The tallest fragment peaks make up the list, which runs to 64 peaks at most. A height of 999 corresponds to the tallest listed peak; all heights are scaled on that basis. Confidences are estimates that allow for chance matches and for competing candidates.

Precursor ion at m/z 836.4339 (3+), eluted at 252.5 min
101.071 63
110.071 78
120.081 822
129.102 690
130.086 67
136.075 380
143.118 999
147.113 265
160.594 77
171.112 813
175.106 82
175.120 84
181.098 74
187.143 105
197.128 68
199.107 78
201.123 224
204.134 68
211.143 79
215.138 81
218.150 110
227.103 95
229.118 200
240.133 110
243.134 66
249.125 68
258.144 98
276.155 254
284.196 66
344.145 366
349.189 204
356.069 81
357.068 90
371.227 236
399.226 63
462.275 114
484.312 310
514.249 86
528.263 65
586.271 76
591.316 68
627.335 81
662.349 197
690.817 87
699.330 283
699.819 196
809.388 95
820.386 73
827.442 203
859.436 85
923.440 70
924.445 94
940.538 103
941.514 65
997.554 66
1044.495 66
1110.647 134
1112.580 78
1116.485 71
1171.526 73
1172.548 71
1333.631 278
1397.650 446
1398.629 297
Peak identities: 147.113 y_1 +K | 218.150 y_2 +A | 349.189 y_3 +M | 462.275 y_4 +I | 591.316 y_5 +E | 662.349 y_6 +A | 809.388 y_7 +M(ox) | 923.440 y_8 +N | 586.271 y_10 2+ +TF | 1397.650 y_12 +PE | 699.330 y_12 2+ | 171.112 b_2 +AV | 284.196 b_3 +L | 399.226 b_4 +D | 514.249 b_5 +D | 627.335 b_6 +I | 997.554 b_9 +LEK | 1110.647 b_10 +I | 129.102 y_1-H2O | 130.086 y_1-NH3 | 201.123 y_2-NH3 | 859.436 y_8-CH4SO | 690.817 y_12-NH3 2+ | 143.118 a_2 | 371.227 a_4 | 199.107 int PE-CO | 211.143 int IP | 215.138 int LE-CO | 227.103 int PE | 229.118 int LD | 240.133 int EK-H2O | 243.134 int LE | 249.125 int TF | 258.144 int EK | 344.145 int LDD | 484.312 int ILEK | 120.081 F immonium
Possible peptides:
#1 AVLDDILEKIPETFNM(ox)AEIMAK: 99%
Modified residues: oxidation on M16; Chemical formula: C111H183N25O36S2; Theoretical neutral mass: 2506.2699 Da; Error: +4.0 ppm; Share of listed intensity explained: 71%; Backbone bonds with an ion: 16 of 21; From protein: Dynein axonemal heavy chain 17 (DNAH17, Q9UFH2); Observed mass: 2506.280 Da; Order not shown by the fragments: A1-V2, L7-K9, P11-E12, T13-F14

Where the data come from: organism=Homo sapiens. Recorded for this sample: material: ejaculated spermatozoa. Cleaved with trypsin. Fragmentation: HCD.